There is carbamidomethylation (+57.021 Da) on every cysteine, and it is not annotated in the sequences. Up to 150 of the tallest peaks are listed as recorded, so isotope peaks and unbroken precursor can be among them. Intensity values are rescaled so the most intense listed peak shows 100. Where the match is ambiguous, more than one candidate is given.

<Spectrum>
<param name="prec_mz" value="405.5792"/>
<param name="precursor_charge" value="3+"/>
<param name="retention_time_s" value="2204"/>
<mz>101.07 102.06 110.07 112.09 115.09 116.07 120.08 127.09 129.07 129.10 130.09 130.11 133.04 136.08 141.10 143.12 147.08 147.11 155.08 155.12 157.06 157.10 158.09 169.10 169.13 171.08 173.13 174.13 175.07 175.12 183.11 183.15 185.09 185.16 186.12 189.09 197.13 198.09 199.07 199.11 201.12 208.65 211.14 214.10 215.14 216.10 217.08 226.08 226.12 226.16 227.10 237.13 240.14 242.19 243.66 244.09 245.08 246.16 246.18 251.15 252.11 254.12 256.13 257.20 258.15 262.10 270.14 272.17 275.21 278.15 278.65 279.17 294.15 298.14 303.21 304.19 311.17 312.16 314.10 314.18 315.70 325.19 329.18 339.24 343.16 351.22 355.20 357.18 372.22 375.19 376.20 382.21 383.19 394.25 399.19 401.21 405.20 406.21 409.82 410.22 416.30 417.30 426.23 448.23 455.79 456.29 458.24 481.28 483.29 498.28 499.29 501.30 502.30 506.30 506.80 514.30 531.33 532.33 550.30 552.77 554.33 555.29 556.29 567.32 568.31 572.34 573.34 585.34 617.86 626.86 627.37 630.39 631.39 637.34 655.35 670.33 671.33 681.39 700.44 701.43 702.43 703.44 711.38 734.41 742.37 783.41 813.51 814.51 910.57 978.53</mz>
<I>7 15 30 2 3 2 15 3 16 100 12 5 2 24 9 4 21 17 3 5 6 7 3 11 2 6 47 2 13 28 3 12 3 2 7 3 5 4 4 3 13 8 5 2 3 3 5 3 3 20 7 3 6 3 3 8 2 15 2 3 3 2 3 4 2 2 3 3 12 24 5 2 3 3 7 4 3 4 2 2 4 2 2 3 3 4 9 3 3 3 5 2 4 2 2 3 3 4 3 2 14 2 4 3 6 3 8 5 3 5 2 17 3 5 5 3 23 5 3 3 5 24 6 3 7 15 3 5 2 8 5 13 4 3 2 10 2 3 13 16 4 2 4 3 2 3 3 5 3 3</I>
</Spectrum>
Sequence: GKQSLAVDLKR - 98%
Mods: none | Elemental formula: C52H95N17O16 | Calculated mass: 1213.7143 Da | Precursor error: +1.2 ppm | Matched intensity: 19% | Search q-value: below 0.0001 | Source protein: Alpha-methylacyl-CoA racemase (DPMN_111575, A0A9D4QP61) | Position in protein: 54-64 | Residues whose order the peaks leave open: G1-K2
Peak identities: 101.07 is immonium Q | 112.09 is immonium R-NH3 | 158.09 is y1-NH3 | 169.10 is b2-NH3 | 175.12 is y1 | 186.12 is b2 | 208.65 is y3^2 | 303.21 is y2 | 314.18 is b3 | 315.70 is y5^2 | 351.22 is y6^2 | 401.21 is b4 | 416.30 is y3 | 417.30 is y3 iso1 | 506.30 is y9-H2O^2 | 514.30 is b5 | 531.33 is y4 | 532.33 is y4 iso1 | 567.32 is b6-H2O | 568.31 is b6-NH3 | 585.34 is b6 | 630.39 is y5 | 631.39 is y5 iso1 | 701.43 is y6 | 702.43 is y6 iso1 | 814.51 is y7

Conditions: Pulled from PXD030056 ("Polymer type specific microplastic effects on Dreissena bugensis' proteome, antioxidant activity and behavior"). The sample comes from Dreissena rostriformis bugensis. The sample: material: digestive gland. Cleaved with trypsin. Data were collected on Q Exactive HF-X.